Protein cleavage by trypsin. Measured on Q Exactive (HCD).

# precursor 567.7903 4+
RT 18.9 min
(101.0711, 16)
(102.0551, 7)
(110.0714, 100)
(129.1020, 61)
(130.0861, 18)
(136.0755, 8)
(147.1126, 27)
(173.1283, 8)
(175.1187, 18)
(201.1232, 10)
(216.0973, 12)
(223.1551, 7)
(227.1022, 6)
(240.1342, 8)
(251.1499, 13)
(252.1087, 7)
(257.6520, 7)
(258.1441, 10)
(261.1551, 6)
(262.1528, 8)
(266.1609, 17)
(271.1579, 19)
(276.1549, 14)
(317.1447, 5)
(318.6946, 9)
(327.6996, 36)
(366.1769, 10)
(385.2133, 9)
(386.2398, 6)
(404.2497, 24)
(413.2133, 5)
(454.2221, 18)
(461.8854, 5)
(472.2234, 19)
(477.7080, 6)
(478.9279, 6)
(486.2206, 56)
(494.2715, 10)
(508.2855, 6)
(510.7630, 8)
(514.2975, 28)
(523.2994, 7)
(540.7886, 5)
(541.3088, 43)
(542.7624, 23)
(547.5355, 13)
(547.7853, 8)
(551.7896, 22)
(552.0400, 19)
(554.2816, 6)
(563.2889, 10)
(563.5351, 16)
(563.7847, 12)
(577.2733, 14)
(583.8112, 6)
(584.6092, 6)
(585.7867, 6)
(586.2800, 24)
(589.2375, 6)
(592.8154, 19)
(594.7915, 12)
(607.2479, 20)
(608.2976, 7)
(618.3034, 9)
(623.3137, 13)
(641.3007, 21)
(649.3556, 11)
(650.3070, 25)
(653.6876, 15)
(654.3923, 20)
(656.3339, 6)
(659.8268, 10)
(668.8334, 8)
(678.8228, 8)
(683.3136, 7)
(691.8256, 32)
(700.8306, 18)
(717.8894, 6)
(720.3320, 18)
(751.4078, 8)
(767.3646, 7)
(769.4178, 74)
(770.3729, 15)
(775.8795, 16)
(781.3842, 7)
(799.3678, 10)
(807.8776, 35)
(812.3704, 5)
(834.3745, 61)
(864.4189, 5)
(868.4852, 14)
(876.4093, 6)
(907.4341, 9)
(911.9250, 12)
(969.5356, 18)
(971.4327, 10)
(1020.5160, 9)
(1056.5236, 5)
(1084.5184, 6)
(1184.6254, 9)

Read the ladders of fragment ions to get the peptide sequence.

The 4+ precursor at m/z 567.7903 corresponds to a neutral mass of 2267.132 Da.

Starting from water plus a proton (19.018), the y series reads from the C-terminus:
y1 147.1126: +128.0948 = K
y2 276.1549: +129.0423 = E
y3 404.2497: +128.0948 = K
y4 541.3088: +137.0591 = H
y5 654.3923: +113.0835 = L/I
y6 769.4178: +115.0255 = D
y7 868.4852: +99.0674 = V
y8 969.5356: +101.0504 = T
y10 1184.6254: +215.0898 = a gap that may be N + T, or Q + S (this step gives no order)
What remains between the final y ion and the whole peptide (MH+)? 1083.51 = an unassigned stretch

The b series goes from the N-terminus, and its starting value is a proton (1.007):
b 607.2479: +606.2406 = an unassigned stretch
b 720.3320: +113.0841 = L/I
b 834.3745: +114.0425 = N
b 971.4327: +137.0582 = H
b 1084.5184: +113.0857 = L/I

So far the sequence reads <606.2406>LNHL<215.0898>TVDLHKEK, with masses in place of the unread parts. Any L could be I.

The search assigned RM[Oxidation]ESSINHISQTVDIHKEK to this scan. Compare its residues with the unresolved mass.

606.2406 Da is RM[Oxidation]ESS, whose residues add up to 606.243.
215.0898 Da is SQ, whose residues add up to 215.091.
Total: 2267.133 Da calculated, 2267.132 Da from the precursor.

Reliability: high
Interpreted peaks: 101.0711 (Imm-Q) | 102.0551 (Imm-E) | 110.0714 (Imm-H) | 129.1020 (y1-H2O) | 130.0861 (y1-NH3) | 147.1126 (y1) | 173.1283 (internal-SI-CO) | 201.1232 (internal-SI) | 216.0973 (internal-SQ) | 223.1551 (internal-HI-CO) | 251.1499 (internal-HI) | 252.1087 (internal-NH) | 258.1441 (y2-H2O) | 262.1528 (y4-H2O^2) | 266.1609 (internal-HK) | 271.1579 (y4^2) | 276.1549 (y2) | 317.1447 (internal-SQT) | 318.6946 (y5-H2O^2) | 327.6996 (y5^2) | 366.1769 (internal-DIH) | 385.2133 (y6^2) | 386.2398 (y3-H2O) | 404.2497 (y3) | 477.7080 (b8-NH3^2) | 478.9279 (y12^3) | 486.2206 (b8^2) | 494.2715 (internal-DIHK) | 508.2855 (internal-IHKE) | 523.2994 (y4-H2O) | 540.7886 (y9-NH3^2) | 541.3088 (y4) | 542.7624 (b9^2) | 551.7896 (parent-CH4SO^4) | 552.0400 (parent-CH4SO^4 iso1) | 563.2889 (parent-H2O^4) | 563.5351 (parent-NH3^4) | 563.7847 (parent-NH3^4 iso1) | 577.2733 (b10-H2O^2) | 583.8112 (y10-H2O^2) | 586.2800 (b10^2) | 589.2375 (b5-H2O) | 592.8154 (y10^2) | 607.2479 (b5) | 641.3007 (b11-H2O^2) | 649.3556 (y11^2) | 650.3070 (b11^2) | 654.3923 (y5) | 656.3339 (b6-CH4SO) | 691.8256 (b12-H2O^2) | 700.8306 (b12^2) | 717.8894 (y12^2) | 720.3320 (b6) | 751.4078 (y6-H2O) | 769.4178 (y6) | 770.3729 (b7-CH4SO) | 799.3678 (b14-NH3^2) | 807.8776 (b14^2) | 834.3745 (b7) | 864.4189 (b15^2) | 868.4852 (y7) | 907.4341 (b8-CH4SO) | 969.5356 (y8) | 971.4327 (b8) | 1020.5160 (b9-CH4SO) | 1056.5236 (y18^2) | 1084.5184 (b9) | 1184.6254 (y10)